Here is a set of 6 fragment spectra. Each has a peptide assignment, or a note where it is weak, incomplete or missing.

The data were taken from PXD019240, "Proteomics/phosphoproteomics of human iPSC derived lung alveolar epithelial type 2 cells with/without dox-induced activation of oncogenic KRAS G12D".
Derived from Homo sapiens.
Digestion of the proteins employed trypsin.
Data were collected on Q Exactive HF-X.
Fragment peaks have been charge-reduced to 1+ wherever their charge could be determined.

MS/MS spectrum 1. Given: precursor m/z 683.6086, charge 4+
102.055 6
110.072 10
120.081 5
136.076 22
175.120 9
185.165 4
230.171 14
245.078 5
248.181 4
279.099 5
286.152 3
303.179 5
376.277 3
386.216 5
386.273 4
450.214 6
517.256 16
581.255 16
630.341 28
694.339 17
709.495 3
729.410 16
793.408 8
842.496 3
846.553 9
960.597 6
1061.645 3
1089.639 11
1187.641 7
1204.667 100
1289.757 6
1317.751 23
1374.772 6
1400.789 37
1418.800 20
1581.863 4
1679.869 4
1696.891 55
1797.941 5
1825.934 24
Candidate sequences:
#1 (+229.16)-RIPIHNEDITYDELVLMM(+15.99)QR (very likely)
Monoisotopic mass: 2730.4036 Da
Backbone bonds with an ion: 17 of 19
Assignments:
175.120 → y1
303.179 → y2
450.214 → y3
581.255 → y4
694.339 → y5
793.408 → y6
386.273 → b1
709.495 → b4
846.553 → b5
960.597 → b6
1089.639 → b7
1204.667 → b8
1317.751 → b9
1418.800 → b10
1581.863 → b11
1696.891 → b12
1825.934 → b13
286.152 → y2-NH3
386.216 → y3-CH4SO
517.256 → y4-CH4SO
630.341 → y5-CH4SO
729.410 → y6-CH4SO
842.496 → y7-CH4SO
1187.641 → b8-NH3
1400.789 → b10-H2O
1679.869 → b12-NH3
1061.645 → a7
1289.757 → a9
1797.941 → a13
245.078 → int ED
279.099 → int YD
102.055 → imm E
110.072 → imm H
136.076 → imm Y
230.171 → tag ion

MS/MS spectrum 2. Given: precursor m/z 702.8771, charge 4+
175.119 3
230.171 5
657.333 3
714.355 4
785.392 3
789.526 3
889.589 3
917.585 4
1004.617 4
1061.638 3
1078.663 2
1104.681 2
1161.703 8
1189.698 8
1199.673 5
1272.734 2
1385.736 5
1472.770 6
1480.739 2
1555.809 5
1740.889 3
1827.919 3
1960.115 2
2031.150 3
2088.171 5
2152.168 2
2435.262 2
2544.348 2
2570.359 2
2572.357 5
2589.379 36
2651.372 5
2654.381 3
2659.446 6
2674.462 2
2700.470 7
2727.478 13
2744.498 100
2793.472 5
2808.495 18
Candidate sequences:
#1 (+229.16)-K(+229.16)TTQSGQM(+15.99)SGEGK(+229.16)AGPPGGSSR (near certain)
Monoisotopic mass: 2807.4804 Da
Backbone bonds with an ion: 12 of 21
Assignments:
175.119 → y1
657.333 → y7
714.355 → y8
785.392 → y9
1199.673 → y11
1385.736 → y13
1472.770 → y14
789.526 → b3
917.585 → b4
1004.617 → b5
1061.638 → b6
1189.698 → b7
2152.168 → b15
1555.809 → y15-CH4SO
1740.889 → y17-CH4SO
1827.919 → y18-CH4SO
1272.734 → b8-CH4SO
1960.115 → b13-CH4SO
2031.150 → b14-CH4SO
2088.171 → b15-CH4SO
889.589 → a4
1161.703 → a7
2808.495 → precursor
230.171 → tag ion

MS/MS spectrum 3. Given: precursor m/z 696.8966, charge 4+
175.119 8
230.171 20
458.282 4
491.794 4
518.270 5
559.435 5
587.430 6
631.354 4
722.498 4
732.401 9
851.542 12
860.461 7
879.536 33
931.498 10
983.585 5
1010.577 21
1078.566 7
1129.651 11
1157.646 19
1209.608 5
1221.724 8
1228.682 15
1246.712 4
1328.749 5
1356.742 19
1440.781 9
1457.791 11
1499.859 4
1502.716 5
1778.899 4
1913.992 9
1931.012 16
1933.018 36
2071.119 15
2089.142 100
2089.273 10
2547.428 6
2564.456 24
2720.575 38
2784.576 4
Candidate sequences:
#1 (+229.16)-IDK(+229.16)LM(+15.99)IEMDGTENK(+229.16)SK(+229.16) (long shot)
#2 (+229.16)-IDK(+229.16)LMIEM(+15.99)DGTENK(+229.16)SK(+229.16) (long shot)
The doubt is over which residue is modified.
Assignments for the first candidate:
1221.724 → y7
458.282 → b2
1499.859 → b9-CH4SO
2784.576 → precursor
230.171 → tag ion

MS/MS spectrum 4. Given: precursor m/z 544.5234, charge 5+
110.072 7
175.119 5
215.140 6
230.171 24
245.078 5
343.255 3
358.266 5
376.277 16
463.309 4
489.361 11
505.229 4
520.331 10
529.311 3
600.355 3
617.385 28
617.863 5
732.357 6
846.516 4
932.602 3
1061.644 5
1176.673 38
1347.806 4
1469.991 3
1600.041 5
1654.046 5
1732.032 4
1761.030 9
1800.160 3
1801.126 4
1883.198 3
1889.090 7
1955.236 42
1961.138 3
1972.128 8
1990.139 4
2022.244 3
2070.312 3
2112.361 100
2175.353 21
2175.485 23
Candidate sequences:
#1 (+229.16)-MK(+229.16)LTEDPEK(+229.16)QTLPGSK(+229.16) (very likely)
Monoisotopic mass: 2717.5809 Da
Backbone bonds with an ion: 7 of 15
Assignments:
376.277 → y1
463.309 → y2
520.331 → y3
617.385 → y4
932.602 → b4
1061.644 → b5
1176.673 → b6
358.266 → y1-H2O
600.355 → y4-NH3
230.171 → tag ion

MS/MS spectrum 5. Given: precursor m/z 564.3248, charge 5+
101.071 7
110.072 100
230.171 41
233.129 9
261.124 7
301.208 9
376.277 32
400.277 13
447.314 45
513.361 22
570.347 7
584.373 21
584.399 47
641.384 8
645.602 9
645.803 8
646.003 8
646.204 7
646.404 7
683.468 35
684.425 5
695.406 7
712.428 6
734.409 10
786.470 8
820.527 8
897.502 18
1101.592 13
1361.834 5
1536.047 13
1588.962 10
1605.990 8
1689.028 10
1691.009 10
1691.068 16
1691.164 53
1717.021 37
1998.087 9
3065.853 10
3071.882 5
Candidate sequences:
#1 (+229.16)-AVLAVHPDK(+229.16)AAGQPYEQHAK(+229.16) (near certain)
Monoisotopic mass: 2816.5906 Da
Backbone bonds with an ion: 12 of 19
Assignments:
376.277 → y1
447.314 → y2
584.373 → y3
712.428 → y4
1101.592 → y7
1998.087 → y14
301.208 → b1
400.277 → b2
513.361 → b3
584.399 → b4
683.468 → b5
820.527 → b6
1588.962 → b12
1717.021 → b13
695.406 → y4-NH3
786.470 → b12-NH3++
1689.028 → a13
233.129 → int PY-CO
261.124 → int PY
570.347 → int PDK(+229.16)
641.384 → int PDK(+229.16)A
101.071 → imm Q
110.072 → imm H
230.171 → tag ion

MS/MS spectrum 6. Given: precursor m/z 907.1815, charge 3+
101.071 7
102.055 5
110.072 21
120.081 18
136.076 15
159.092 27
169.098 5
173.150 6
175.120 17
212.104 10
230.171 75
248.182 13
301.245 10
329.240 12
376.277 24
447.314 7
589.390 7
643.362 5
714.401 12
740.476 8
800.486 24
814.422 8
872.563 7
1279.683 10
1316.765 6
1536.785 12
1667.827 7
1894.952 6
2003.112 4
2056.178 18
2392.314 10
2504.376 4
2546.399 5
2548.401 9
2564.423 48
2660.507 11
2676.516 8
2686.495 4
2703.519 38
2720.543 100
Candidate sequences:
#1 (+229.16)-VFLENVIRDAVTYTEHAK(+229.16)R (toss-up)
Assignments:
175.120 → y1
740.476 → y4
329.240 → b1
589.390 → b3
301.245 → a1
102.055 → imm E
110.072 → imm H
120.081 → imm F
136.076 → imm Y
230.171 → tag ion